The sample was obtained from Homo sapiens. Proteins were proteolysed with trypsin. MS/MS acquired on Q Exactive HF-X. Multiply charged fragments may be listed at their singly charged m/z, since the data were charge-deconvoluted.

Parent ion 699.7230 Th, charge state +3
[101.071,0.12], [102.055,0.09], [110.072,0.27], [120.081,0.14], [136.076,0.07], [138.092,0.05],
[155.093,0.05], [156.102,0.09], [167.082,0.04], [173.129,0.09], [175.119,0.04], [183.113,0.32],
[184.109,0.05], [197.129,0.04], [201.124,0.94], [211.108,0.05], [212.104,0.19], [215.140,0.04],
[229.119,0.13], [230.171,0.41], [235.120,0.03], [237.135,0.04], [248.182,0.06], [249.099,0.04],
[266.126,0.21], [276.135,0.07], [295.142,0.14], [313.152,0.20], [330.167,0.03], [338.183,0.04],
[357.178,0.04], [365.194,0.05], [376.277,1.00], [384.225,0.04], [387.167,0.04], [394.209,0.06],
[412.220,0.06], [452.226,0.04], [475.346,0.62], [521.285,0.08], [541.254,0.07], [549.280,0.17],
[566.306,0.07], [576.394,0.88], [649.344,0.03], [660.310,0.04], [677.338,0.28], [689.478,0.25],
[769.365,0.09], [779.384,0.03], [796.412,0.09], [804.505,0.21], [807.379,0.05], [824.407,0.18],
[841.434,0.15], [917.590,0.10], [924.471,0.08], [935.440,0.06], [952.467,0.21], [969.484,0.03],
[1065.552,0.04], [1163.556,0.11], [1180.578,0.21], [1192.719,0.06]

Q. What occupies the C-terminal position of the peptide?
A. Lysine, i.e. K.

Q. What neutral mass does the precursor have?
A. Neutral mass = 3 × (m/z − 1.00728) = 2096.147 Da.

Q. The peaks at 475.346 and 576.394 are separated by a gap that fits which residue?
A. Subtraction gives 101.048, which matches the residue mass of threonine (T) (101.048).

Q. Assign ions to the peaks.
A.
376.28: y(1) +K[TMT6plex]
475.35: y(2) +V
576.39: y(3) +T
689.48: y(4) +I
804.51: y(5) +D
917.59: y(6) +L
1192.72: y(8) +FQ
229.12: b(2) +EV
1180.58: b(10)
211.11: b(2)-H2O
1163.56: b(10)-NH3
102.06: a(1)
201.12: a(2)
184.11: internal PN-CO
197.13: internal VP
212.10: internal PN
215.14: internal IT
237.14: internal VH
266.13: internal HQ
276.14: internal QF
295.14: internal PNT-H2O
313.15: internal PNT
330.17: internal DIT
338.18: internal TVH
357.18: internal QLD
365.19: internal VHQ
412.22: internal VPNT
452.23: internal NTVH
541.25: internal HQFQ
549.28: internal PNTVH
677.34: internal PNTVHQ
101.07: imm. Q
110.07: imm. H
120.08: imm. F
230.17: whole tag

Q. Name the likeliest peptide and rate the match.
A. EVPNTVHQFQLDITVK[TMT6plex]
Estimated confidence: almost certain, 99%

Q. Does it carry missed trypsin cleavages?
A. No, none.